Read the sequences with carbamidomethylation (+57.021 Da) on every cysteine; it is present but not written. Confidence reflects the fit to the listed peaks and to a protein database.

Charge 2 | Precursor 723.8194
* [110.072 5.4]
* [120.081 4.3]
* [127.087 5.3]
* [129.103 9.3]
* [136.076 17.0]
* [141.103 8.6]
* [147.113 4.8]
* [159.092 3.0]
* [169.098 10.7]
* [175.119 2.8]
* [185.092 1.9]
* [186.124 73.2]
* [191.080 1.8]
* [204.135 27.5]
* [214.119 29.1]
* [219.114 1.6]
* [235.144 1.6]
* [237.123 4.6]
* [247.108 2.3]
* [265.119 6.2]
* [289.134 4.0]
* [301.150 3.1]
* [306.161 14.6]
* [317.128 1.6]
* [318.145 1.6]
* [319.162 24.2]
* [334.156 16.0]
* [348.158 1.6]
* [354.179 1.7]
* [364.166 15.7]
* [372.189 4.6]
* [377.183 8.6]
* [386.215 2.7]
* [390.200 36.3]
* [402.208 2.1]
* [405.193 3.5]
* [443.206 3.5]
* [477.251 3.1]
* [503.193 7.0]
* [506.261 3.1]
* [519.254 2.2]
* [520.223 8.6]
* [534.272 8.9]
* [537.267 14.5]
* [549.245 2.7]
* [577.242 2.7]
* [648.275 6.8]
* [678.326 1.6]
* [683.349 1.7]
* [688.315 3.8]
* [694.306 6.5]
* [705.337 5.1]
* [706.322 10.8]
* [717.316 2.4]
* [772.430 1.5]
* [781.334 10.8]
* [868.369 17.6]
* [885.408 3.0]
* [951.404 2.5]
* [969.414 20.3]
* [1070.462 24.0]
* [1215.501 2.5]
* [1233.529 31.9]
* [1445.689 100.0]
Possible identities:
#1 NVYTTSSCGLCGK | 0.99
Modified residues: only the fixed ones | Monoisotopic mass: 1445.6279 Da | Error: -2.5 ppm | Species: Streptomyces rimosus | Measured neutral mass: 1445.624 Da
Interpreted peaks: 147.113 = y_1, 204.135 = y_2, 364.166 = y_3, 477.251 = y_4, 534.272 = y_5, 694.306 = y_6, 781.334 = y_7, 868.369 = y_8, 969.414 = y_9, 1070.462 = y_10, 1233.529 = y_11, 214.119 = b_2, 377.183 = b_3, 129.103 = y_1-H2O, 951.404 = y_9-H2O, 186.124 = a_2, 237.123 = int. YT-CO, 247.108 = int. YT-H2O, 265.119 = int. YT, 136.076 = imm Y

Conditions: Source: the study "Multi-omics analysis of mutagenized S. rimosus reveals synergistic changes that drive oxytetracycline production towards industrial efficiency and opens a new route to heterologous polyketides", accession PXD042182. Sample: Streptomyces rimosus subsp. rimosus. Recorded for this sample: material: cells. The proteins had been digested by trypsin. The mass spectrometer used for acquisition was Q Exactive HF. Fragments with a clear isotope pattern were recalculated as singly charged ions.